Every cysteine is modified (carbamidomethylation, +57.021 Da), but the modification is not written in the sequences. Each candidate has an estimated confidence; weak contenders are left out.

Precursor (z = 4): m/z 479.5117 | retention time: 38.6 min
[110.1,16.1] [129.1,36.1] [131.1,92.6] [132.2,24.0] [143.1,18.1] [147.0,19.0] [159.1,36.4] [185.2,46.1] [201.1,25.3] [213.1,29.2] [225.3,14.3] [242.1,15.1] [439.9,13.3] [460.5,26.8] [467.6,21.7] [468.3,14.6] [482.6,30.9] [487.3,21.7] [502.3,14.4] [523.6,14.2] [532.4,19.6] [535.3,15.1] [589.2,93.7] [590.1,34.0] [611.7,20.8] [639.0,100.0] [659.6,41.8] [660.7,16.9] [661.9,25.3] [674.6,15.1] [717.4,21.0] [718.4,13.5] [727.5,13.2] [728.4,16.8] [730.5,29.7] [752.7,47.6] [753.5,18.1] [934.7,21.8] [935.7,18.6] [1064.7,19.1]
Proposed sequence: LQAVADERDVTTEALKR (90%)
Modifications: none
Chemical formula: C80H139N25O29
Explained intensity: 18%
Bond coverage: 7 of 16
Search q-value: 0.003
Protein match: Uncharacterized protein (TGME49_244470, S8GFE9)
Interpreted peaks: [(242.1, "b2"), (439.9, "y11³⁺"), (487.3, "y4"), (502.3, "y13³⁺"), (535.3, "y14³⁺"), (659.6, "y11²⁺"), (717.4, "y6"), (727.5, "b7"), (752.7, "y13²⁺")]

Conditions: In terms of species, the sample is from Toxoplasma gondii. Proteins were proteolysed with trypsin. The experiment used Orbitrap Eclipse as its mass spectrometer. Fragment masses are of low resolution, good to about 0.5 m/z.